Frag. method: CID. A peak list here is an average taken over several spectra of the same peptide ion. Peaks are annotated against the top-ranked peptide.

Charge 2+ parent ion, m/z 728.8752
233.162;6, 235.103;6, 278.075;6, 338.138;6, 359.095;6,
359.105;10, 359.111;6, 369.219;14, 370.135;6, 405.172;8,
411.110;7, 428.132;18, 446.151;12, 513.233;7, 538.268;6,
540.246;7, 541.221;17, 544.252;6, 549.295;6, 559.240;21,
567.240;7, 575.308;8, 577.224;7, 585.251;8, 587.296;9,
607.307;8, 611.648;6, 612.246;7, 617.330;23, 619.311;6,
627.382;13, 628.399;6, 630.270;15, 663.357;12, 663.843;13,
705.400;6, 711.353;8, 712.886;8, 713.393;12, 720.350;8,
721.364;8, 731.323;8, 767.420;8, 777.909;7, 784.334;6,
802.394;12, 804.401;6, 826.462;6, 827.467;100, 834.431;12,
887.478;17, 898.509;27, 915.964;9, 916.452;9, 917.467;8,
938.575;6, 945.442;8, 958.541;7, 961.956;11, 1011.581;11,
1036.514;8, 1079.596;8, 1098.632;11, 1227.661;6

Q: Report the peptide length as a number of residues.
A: It has 13 residues.

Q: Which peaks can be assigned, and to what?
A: 369.219 -> y3 +PPR | 617.330 -> y5 +FT | 827.467 -> y7 +PI | 898.509 -> y8 +A | 1011.581 -> y9 +L | 1098.632 -> y10 +S | 1227.661 -> y11 +E | 359.111 -> b3 +DNE | 446.151 -> b4 +S | 559.240 -> b5 +L | 630.270 -> b6 +A | 713.393 -> y6-NH3 | 428.132 -> b4-H2O | 541.221 -> b5-H2O | 612.246 -> b6-H2O | 720.350 -> precursor-NH3²⁺

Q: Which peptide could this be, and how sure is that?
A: DNESLAPIFTPPR
Conf.: confident
Close rivals: nothing close